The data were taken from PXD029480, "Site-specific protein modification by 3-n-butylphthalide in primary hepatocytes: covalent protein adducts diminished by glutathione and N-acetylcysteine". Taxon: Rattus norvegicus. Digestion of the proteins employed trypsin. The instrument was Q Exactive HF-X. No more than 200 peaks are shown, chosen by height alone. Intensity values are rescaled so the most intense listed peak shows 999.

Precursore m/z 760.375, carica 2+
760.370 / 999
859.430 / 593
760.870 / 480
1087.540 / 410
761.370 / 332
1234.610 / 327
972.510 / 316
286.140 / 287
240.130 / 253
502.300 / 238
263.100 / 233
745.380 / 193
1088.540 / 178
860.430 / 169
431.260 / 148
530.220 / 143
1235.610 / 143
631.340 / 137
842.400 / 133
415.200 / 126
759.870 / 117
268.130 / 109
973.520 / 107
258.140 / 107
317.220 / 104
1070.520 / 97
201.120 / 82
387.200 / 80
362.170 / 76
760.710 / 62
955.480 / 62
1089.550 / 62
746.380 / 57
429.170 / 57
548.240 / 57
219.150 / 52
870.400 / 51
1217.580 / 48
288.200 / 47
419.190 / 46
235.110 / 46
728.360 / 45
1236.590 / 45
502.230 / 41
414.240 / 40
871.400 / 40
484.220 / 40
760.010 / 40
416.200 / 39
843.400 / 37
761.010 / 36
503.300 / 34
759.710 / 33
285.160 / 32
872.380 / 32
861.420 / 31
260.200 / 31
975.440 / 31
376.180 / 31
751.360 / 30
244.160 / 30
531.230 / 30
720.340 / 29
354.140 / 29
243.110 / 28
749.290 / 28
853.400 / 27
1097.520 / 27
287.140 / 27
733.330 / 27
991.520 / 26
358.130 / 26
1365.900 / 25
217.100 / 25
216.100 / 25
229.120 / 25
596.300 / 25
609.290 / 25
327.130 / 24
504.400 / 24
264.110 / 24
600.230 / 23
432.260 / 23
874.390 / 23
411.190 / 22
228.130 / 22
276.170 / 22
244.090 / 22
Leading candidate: EGVFDINNEANGIK - 99%
Mods: none; Molecular formula: C65H102N18O24; Bond coverage: 10 of 13; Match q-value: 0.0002; Protein match: Ras-related protein Rab-2A (Rab2a, P05712); Location: 173-186; Neutral mass: 1518.735 Da; Cleavage: one end was not made by the enzyme; Order not shown by the fragments: E1-V3, I13-K14
Ions assigned: 229.120 [internal DI], 243.110 [internal ANG], 258.140 [a3], 260.200 [y2], 268.130 [b3-H2O], 286.140 [b3], 317.220 [y3], 362.170 [internal VFD], 414.240 [y4-NH3], 415.200 [b4-H2O], 416.200 [b4-H2O 13C], 431.260 [y4], 432.260 [y4 13C], 502.300 [y5], 503.300 [y5 13C], 530.220 [b5-H2O], 548.240 [b5], 609.290 [y11-NH3²⁺], 631.340 [y6], 728.360 [y7-NH3], 745.380 [y7], 746.380 [y7 13C], 751.360 [parent-H2O²⁺], 760.370 [parent²⁺], 760.870 [parent²⁺ 13C], 761.370 [parent²⁺ 13C2], 842.400 [y8-NH3], 843.400 [y8-NH3 13C], 859.430 [y8], 860.430 [y8 13C], 872.380 [b8-NH3], 955.480 [y9-NH3], 972.510 [y9], 973.520 [y9 13C], 1070.520 [y10-NH3], 1087.540 [y10], 1088.540 [y10 13C], 1089.550 [y10 13C2], 1217.580 [y11-NH3], 1234.610 [y11], 1235.610 [y11 13C]